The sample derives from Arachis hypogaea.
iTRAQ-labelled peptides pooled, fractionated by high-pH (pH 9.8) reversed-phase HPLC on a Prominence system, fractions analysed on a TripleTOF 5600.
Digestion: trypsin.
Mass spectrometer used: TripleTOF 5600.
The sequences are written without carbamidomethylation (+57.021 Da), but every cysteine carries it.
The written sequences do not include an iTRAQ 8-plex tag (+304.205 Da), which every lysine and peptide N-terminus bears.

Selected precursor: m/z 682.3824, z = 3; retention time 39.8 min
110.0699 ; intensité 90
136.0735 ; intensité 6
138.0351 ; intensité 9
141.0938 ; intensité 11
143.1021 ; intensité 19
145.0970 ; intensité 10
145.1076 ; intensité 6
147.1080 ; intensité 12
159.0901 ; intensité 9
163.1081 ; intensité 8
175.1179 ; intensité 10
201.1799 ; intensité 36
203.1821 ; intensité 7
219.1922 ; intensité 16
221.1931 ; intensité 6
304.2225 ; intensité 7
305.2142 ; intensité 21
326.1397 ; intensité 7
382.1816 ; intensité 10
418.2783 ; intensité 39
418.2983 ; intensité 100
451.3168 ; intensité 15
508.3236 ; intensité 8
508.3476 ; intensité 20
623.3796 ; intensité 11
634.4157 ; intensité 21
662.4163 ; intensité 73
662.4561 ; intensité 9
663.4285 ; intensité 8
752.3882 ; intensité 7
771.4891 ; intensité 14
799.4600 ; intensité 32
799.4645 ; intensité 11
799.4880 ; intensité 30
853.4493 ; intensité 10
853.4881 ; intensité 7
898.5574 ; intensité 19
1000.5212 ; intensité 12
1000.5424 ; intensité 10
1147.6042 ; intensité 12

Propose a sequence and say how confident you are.
IPFHVFFTEDGK (prob. 99%)

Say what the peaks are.
451.3168	y1
508.3476	y2
853.4493	y5
1000.5212	y6
1147.6042	y7
418.2983	b1
662.4163	b3
799.4880	b4
898.5574	b5
634.4157	a3
771.4891	a4
110.0699	imm. H
305.2142	tag ion

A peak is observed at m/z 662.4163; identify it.
What appears at m/z 662.4163 is b3, namely the first 3 residues (IPF), charge 1+.

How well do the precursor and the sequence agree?
Expected m/z 682.3821; deviation +0.5 ppm.

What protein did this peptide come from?
Beta-adaptin-like protein (Ahy_A03g016193, A0A445E2J5), residues 774 to 785; the same sequence is also encoded elsewhere (other genes: 1).

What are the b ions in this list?
b1, b3, b4 and b5.